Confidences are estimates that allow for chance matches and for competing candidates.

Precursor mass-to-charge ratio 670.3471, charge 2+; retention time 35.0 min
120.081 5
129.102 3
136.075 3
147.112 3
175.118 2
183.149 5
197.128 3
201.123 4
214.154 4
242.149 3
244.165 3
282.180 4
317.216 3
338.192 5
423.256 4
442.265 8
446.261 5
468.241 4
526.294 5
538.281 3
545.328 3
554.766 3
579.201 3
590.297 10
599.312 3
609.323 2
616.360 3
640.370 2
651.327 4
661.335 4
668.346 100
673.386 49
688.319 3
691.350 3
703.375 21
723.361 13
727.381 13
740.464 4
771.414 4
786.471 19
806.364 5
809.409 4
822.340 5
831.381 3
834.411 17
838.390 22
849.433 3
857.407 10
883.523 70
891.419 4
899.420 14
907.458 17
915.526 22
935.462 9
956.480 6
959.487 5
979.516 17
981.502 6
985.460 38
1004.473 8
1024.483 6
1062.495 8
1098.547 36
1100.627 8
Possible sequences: {"QLIFDNADYIK": "99%"}
Mods: none
Formula: C62H94N14O19
Error: -1.7 ppm
Bonds covered: 8 of 10
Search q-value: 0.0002
Observed mass: 1338.680 Da
Residues the ladder does not order: Q1-L2, Y9-I10
Annotated peaks: y1 147.112, y3 423.256, y4 538.281, y5 609.323, y6 723.361, y7 838.390, y8 985.460, y9 1098.547, b2 242.149, y1-18 129.102, b5-18 599.312, b8-18 899.420, b9-18 1062.495, a2 214.154, precursor-18^2 661.335, imm F 120.081, imm Y 136.075

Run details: organism=Polytomella sp. SAG 198.80. Conditions of this sample: strain: SAG 198.80; material: cells; medium: HBP medium with butyrate (1 gC/L); time: exponential growth phase. Proteolytic enzyme: trypsin. MS instrument: Q Exactive HF.